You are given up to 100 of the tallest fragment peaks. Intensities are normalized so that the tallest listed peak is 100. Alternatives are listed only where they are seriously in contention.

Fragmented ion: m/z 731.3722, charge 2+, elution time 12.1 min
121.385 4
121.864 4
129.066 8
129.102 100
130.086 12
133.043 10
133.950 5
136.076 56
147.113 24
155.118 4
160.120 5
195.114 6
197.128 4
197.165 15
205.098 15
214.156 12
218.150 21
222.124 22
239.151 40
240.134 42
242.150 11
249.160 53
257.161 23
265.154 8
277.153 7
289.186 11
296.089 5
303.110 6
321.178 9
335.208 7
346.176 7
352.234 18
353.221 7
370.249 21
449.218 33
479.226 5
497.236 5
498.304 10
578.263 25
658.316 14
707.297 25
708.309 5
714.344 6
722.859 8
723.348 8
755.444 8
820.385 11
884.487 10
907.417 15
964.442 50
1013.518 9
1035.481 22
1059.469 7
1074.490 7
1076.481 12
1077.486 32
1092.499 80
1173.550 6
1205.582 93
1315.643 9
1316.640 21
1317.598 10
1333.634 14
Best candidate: KQLGAGSIEEC[Carbamidomethyl]AAK
Match confidence: confident
Modified residues: carbamidomethylation on C11 | Monoisotopic mass: 1460.7293 Da | Intensity explained: 72% | Precursor neutral mass: 1460.730 Da | Order not fixed by the main ion series: none
Annotated peaks:
- 129.066: GA internal
- 129.102: y1-H2O+
- 130.086: y1-NH3+
- 133.043: immonium C(cam)
- 147.113: y1+
- 214.156: QL-CO internal
- 218.150: y2+
- 239.151: b2-H2O+
- 240.134: b2-NH3+
- 242.150: QL internal
- 257.161: b2+
- 289.186: y3+
- 303.110: C[Carbamidomethyl]AA internal
- 352.234: b3-H2O+
- 353.221: b3-NH3+
- 370.249: b3+
- 449.218: y4+
- 498.304: b5+
- 578.263: y5+
- 658.316: b13++
- 707.297: y6+
- 722.859: prec-NH3++
- 755.444: b8+
- 820.385: y7+
- 884.487: b9+
- 907.417: y8+
- 964.442: y9+
- 1013.518: b10+
- 1035.481: y10+
- 1074.490: y11-H2O+
- 1092.499: y11+
- 1173.550: b11+
- 1205.582: y12+
- 1315.643: b13+
- 1316.640: y13-NH3+
- 1333.634: y13+

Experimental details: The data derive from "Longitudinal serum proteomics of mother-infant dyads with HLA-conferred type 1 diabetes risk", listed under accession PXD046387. The analysed material came from Homo sapiens. Serum proteomes were profiled longitudinally in mother-infant dyads with HLA-conferred type 1 diabetes susceptibility, where infants were weaned to extensively hydrolyzed or regular infant formula. Maternal samples were taken in pregnancy, at delivery and postpartum, and infant samples from cord blood onward, to study feeding effects, dyad correlations and perinatal and age-related changes. Sample details: material: serum; clinical group: HLA-conferred type 1 diabetes risk; time: time of delivery. Digest: trypsin. MS2 spectra: HCD, acquired on Q Exactive HF.